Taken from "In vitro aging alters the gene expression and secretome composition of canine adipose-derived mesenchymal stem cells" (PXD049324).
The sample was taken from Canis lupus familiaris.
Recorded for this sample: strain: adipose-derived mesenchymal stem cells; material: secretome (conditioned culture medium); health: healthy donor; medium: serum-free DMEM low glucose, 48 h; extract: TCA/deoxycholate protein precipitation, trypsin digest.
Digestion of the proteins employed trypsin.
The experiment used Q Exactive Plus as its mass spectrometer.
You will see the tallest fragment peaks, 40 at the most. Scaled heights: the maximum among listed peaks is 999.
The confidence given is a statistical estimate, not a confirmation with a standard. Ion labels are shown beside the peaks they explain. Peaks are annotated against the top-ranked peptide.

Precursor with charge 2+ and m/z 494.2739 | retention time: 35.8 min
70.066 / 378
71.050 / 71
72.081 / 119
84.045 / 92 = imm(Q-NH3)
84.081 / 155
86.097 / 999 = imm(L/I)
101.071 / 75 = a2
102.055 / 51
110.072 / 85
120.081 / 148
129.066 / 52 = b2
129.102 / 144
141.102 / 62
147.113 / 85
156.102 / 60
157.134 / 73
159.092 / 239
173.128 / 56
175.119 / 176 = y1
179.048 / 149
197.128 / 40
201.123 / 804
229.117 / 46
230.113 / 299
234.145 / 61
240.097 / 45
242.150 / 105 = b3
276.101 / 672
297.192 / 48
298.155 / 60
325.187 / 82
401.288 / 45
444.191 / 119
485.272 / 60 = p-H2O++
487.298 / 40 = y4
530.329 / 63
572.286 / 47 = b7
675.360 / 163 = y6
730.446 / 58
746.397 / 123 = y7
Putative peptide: GALAGMAQLR [99%]
Modified residues: none | Monoisotopic mass: 986.5331 Da | Matched intensity: 31% | Bonds covered: 6 of 9 | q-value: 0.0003 | Protein: Podocan (PODN, A0A8C0MCL0) | Location: 521-530